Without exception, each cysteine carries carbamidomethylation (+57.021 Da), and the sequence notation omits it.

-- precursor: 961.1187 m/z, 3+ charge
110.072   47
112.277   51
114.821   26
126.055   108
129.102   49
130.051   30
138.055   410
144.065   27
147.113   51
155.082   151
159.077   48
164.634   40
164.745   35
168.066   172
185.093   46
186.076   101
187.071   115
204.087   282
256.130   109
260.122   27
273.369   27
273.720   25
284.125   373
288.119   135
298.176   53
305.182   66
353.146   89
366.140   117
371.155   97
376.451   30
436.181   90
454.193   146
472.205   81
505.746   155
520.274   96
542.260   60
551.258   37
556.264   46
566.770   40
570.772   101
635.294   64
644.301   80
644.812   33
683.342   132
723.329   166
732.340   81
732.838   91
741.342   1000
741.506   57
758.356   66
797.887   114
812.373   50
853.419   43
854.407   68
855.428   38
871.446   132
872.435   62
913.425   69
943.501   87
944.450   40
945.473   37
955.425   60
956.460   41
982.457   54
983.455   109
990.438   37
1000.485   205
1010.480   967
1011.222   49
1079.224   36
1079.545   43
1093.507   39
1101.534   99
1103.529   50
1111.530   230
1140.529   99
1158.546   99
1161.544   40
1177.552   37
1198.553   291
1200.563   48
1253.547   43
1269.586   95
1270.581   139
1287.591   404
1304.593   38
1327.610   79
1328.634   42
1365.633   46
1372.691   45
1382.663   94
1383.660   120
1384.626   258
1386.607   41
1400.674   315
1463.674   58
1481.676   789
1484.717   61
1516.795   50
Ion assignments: 129.102 y1-H2O, 147.113 y1, 155.082 int PG, 159.077 int TG, 185.093 b2, 187.071 int GE, 284.125 int PGE, 288.119 int ETG, 298.176 b3, 305.182 y3, 371.155 int PGES, 472.205 int PGEST, 505.746 y9(2+), 520.274 y5, 556.264 y10(2+), 644.301 b6, 683.342 y6, 732.340 y14-H2O(2+), 732.838 y14-NH3(2+), 741.342 y14(2+), 758.356 b7, 797.887 y15(2+), 812.373 y7, 853.419 b8-H2O, 854.407 b8-NH3, 871.446 b8, 913.425 y8, 982.457 b9-H2O, 983.455 b9-NH3, 1000.485 b9, 1010.480 y9, 1093.507 y10-H2O, 1101.534 b10, 1111.530 y10, 1140.529 b11-H2O, 1158.546 b11, 1161.544 y22-NH3(2+), 1198.553 y11, 1269.586 b12-H2O, 1270.581 b12-NH3, 1287.591 b12, 1327.610 y12, 1382.663 b13-H2O, 1383.660 b13-NH3, 1384.626 y13, 1400.674 b13, 1463.674 y14-H2O, 1481.676 y14
Best match: SPIMNTNLETGELPGESTPTEYSQSAK
Confidence: 0.99
Modifications: none; Chemical formula: C121H193N31O48S; Theoretical neutral mass: 2880.3335 Da; Cleavages seen: 21 of 26; From protein: Chloride channel CLIC-like protein 1 (Clcc1, Q99LI2); Protein positions: 459-485; Species: Mus musculus; Measured neutral mass: 2880.334 Da

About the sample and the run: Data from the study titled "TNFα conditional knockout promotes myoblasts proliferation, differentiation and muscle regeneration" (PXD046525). organism=Mus musculus. The study asks how loss of TNFα in muscle affects myoblast differentiation and which proteins in the TNFα pathway change. Primary myoblasts from floxed control and TNFα conditional knockout mice were differentiated for 2 days, and their nuclear and cytoplasmic proteins were profiled separately. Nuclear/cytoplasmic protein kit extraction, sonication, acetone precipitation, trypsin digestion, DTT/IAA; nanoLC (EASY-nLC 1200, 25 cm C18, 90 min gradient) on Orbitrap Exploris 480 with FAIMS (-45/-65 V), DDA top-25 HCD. Experimental condition: material: primary myoblasts; genotype: floxed control (Tnf flox); time: 2 days differentiation; extract: cytoplasmic protein fraction. The proteins underwent trypsin digestion. Tandem mass spectra were obtained on Orbitrap Exploris 480 by means of HCD fragmentation.